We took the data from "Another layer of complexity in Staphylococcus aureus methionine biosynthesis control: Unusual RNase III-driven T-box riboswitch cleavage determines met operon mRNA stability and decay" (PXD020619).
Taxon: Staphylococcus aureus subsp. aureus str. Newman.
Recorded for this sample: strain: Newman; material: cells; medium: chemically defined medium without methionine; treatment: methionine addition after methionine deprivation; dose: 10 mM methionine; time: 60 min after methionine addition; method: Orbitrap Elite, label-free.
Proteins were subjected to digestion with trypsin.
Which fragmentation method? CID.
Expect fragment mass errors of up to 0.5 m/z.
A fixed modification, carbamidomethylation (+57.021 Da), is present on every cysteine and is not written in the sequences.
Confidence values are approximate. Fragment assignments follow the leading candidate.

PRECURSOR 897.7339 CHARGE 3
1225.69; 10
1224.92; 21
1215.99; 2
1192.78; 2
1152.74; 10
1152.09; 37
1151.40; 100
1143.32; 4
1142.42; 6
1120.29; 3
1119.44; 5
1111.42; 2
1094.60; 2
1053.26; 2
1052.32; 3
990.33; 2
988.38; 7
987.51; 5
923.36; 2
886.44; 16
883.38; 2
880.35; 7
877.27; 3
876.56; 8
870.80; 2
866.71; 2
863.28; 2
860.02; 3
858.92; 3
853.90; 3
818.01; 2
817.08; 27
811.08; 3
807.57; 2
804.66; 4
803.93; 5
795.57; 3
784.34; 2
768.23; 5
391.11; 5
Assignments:
y17++: 987.51
y18++ +E: 1052.32
y20++ +PT: 1151.40
y21++ +M[+15.9949]: 1224.92
y21+++: 817.08
b3 +DQM[+15.9949]: 391.11
Rank 1: DQM[+15.9949]PTEEEQFEAYKEVLEAM[+15.9949]GGK
Match confidence: 90%
Modified residues: oxidation on M3 and oxidation on M20 | Monoisotopic mass: 2690.1728 Da | Error: +2.6 ppm | Backbone bonds with an ion: 4 of 22 | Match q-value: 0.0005 | From protein: Phosphoenolpyruvate-protein phosphotransferase (ptsI, P51183) | Species: Staphylococcus aureus | Measured neutral mass: 2690.180 Da